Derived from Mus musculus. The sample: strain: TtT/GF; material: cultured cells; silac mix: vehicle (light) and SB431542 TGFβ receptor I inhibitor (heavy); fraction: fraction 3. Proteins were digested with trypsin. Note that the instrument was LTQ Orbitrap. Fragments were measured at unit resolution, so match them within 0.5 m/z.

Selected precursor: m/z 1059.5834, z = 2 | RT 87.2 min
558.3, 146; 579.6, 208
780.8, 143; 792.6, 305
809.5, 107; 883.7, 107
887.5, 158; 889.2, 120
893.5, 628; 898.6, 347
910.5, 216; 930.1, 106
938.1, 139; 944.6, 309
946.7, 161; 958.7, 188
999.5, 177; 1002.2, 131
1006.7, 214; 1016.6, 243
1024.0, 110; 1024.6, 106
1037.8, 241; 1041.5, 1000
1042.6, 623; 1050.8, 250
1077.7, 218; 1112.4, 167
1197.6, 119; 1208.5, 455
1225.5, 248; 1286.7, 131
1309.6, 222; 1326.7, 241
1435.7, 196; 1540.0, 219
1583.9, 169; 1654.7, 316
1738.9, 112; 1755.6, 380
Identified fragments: y7 at 792.6, y8 at 893.5, y9 at 1006.7, y10 at 1077.7, y11 at 1208.5, y13 at 1435.7, y17++ at 946.7, b8 at 910.5, b9 at 1041.5, b10 at 1112.4, b11 at 1225.5, b12 at 1326.7, b14 at 1540.0, b15 at 1654.7, b16 at 1755.6, b9-NH3 at 1024.6, b12-NH3 at 1309.6, b16-NH3 at 1738.9, a11 at 1197.6, p-H2O++ at 1050.8, b9 M+1 at 1042.6
Sequences that fit:
  ILQEAQNLMALTNVDTPLK[Label:13C(6)] [99%]
Theoretical neutral mass: 2117.1498 Da | Error: +1.2 ppm | Intensity explained: 66% | Bond coverage: 10 of 18 | Precursor neutral mass: 2117.152 Da | Stretches of unproven order: Q3-Q6, N7-L8, N13-V14, P17-K19